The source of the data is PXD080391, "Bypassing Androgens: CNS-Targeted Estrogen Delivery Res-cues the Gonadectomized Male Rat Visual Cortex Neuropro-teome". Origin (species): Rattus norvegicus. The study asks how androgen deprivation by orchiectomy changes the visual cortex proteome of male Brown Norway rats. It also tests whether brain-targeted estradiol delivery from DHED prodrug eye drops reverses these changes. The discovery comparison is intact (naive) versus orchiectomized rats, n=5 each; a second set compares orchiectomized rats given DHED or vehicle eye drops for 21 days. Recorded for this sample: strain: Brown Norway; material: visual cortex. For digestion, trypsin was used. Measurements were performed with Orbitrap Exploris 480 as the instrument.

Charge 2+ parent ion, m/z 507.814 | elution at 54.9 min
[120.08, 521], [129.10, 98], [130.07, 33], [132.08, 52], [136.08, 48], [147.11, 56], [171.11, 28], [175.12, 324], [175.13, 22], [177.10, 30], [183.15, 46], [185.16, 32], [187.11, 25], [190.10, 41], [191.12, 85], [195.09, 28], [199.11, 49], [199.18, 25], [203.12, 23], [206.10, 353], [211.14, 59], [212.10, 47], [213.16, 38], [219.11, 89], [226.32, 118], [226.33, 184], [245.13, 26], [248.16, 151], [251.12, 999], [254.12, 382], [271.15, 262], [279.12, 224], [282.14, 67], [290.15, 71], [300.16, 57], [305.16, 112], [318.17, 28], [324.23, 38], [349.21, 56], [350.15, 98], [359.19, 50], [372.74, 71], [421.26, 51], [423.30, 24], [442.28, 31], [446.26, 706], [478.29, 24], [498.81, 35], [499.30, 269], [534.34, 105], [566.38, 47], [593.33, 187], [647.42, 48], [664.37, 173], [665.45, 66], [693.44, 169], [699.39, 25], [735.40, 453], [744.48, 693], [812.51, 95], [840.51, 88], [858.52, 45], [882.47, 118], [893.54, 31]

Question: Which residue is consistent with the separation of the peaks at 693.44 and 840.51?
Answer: Gap: 147.07 | Match: phenylalanine (F) | Residue mass: 147.07

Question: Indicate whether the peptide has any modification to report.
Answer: None.

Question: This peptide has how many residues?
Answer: Number of residues: 8.

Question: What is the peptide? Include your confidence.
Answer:
- RPVLQVFR | 85%

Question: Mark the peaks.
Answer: 120.08 is Imm-F; 175.12 is y1; 305.16 is y2-NH3; 421.26 is y3; 498.81 is precursor-H2O++; 499.30 is precursor-NH3++; 665.45 is a6; 693.44 is b6; 812.51 is a7; 840.51 is b7; 858.52 is y7
Another precursor seems to contribute: MFAAFPTTK (2+), giving 147.11 is y1; 248.16 is y2; 279.12 is b2; 349.21 is y3; 350.15 is b3; 446.26 is y4; 593.33 is y5; 664.37 is y6; 735.40 is y7; 882.47 is y8